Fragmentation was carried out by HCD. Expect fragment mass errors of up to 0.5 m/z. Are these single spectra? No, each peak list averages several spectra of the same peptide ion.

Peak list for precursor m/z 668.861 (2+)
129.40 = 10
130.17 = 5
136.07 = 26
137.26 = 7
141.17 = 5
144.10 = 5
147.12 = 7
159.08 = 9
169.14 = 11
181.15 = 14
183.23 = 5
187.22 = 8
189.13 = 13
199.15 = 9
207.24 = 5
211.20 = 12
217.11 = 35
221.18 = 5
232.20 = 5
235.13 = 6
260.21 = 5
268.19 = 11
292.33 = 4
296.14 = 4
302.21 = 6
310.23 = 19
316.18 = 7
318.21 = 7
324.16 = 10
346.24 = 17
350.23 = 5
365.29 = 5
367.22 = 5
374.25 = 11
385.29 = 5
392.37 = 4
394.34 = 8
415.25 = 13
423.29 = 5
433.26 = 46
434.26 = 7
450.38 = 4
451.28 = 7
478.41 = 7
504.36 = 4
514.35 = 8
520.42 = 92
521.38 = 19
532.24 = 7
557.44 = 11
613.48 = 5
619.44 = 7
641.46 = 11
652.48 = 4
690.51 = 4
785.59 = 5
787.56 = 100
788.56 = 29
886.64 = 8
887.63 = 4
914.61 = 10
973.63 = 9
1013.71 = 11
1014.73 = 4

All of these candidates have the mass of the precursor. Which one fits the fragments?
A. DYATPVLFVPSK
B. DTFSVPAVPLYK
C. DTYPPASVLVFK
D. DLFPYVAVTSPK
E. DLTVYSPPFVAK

B, which is DTFSVPAVPLYK.

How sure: 99%
Labelled peaks: imm. Y 136.07, y1 147.12, a2 189.13, b2-H2O 199.15, b2 217.11, y2-H2O 292.33, y2 310.23, b3-H2O 346.24, y7++ 394.34, b4-H2O 433.26, b4 451.28, y4 520.42, y4 isotope 521.38, b5-H2O 532.24, y5 619.44, y6 690.51, y7 787.56, y7 isotope 788.56, y8 886.64, y8 isotope 887.63, b9 914.61, y9 973.63